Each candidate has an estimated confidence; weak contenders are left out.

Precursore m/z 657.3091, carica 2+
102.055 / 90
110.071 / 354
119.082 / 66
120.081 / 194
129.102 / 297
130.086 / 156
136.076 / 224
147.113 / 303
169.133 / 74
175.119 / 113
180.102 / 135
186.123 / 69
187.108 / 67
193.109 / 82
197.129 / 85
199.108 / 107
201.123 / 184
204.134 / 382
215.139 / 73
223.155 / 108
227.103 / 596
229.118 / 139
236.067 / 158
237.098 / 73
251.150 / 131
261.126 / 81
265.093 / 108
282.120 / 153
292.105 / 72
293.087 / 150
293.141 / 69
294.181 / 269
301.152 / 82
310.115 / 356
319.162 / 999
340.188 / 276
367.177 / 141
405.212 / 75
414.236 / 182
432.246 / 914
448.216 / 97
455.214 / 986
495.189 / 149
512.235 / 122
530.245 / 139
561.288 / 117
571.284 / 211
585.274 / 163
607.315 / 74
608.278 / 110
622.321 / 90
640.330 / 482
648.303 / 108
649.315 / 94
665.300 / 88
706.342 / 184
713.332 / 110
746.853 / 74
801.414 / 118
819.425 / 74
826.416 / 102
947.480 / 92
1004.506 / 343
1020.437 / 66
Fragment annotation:
- 147.113: y1 +K
- 294.181: y2 +F
- 649.315: y5 +PEE
- 706.342: y6 +G
- 819.425: y7 +L
- 947.480: y9 +GA
- 1004.506: y10 +G
- 571.284: y11++ +H
- 310.115: b2 +[+57.0215]-DH
- 495.189: b5 +GGA
- 608.278: b6 +L
- 665.300: b7 +G
- 1020.437: b10 +PEE
- 129.102: y1-H2O
- 130.086: y1-NH3
- 405.212: y3-H2O
- 801.414: y7-H2O
- 292.105: b2-H2O
- 282.120: a2
- 648.303: p-H2O++
- 102.055: imm(E)
- 110.071: imm(H)
- 120.081: imm(F)
What it could be:
#1 [+57.0215]-DHGGALGPEEFK - tentative
#2 D[+57.0215]HGGALGPEEFK - doubtful
#3 DH[+57.0215]GGALGPEEFK - doubtful
Too few site-determining ions to place the modification firmly.
Neutral mass: 1312.604 Da

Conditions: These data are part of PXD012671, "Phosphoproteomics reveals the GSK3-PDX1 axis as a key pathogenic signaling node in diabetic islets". Species listed for the study: Homo sapiens and Mus musculus. Conditions of this sample: material: pancreatic islets. The protease here was trypsin. Setup: Q Exactive, HCD.